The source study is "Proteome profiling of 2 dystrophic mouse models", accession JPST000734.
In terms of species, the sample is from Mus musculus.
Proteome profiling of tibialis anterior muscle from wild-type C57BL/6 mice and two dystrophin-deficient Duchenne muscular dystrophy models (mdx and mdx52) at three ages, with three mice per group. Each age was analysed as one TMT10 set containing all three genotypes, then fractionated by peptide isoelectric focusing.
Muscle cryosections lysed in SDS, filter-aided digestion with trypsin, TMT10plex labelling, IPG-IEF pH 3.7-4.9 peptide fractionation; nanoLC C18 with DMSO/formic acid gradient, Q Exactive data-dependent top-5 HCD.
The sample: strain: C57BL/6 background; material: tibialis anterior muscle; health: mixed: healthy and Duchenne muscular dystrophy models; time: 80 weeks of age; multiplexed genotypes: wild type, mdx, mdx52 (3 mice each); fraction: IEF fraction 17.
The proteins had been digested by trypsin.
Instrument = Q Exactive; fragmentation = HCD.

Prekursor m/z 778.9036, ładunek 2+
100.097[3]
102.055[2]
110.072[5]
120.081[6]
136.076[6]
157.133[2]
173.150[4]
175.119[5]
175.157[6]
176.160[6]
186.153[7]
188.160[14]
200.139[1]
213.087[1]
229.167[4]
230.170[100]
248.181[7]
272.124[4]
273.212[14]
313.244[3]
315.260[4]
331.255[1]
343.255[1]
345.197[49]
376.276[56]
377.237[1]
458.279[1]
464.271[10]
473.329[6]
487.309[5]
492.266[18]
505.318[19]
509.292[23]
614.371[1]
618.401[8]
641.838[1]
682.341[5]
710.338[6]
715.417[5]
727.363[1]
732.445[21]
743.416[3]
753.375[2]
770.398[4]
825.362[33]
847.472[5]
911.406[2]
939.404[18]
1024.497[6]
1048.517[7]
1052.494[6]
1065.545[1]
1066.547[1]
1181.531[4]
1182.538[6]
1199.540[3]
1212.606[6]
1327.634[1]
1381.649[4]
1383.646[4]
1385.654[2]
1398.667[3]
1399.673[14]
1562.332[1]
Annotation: y1 = 376.276; y2 = 505.318; y3 = 618.401; y4 = 732.445; y5 = 847.472; y6 = 1065.545; y7 = 1212.606; b1 = 345.197; b2 = 492.266; b3 = 710.338; b4 = 825.362; b5 = 939.404; b6 = 1052.494; b7 = 1181.531; y2-H2O = 487.309; y4-NH3 = 715.417; y6-NH3 = 1048.517; a2 = 464.271; a3 = 682.341; a5 = 911.406; a6 = 1024.497; precursor-NH3++ = 770.398; immonium E = 102.055; immonium F = 120.081; cleaved tag = 230.170; y6 iso1 = 1066.547
Ranking:
1. [+229.1629]-DFW[+31.9898]DNLEK[+229.1629] 90%
Bond coverage: 7 of 7; From protein: Apolipoprotein A-I (Apoa1, Q00623); Residues: 93-100; Taxon: Mus musculus; Neutral mass: 1555.793 Da; Order taken from the database: none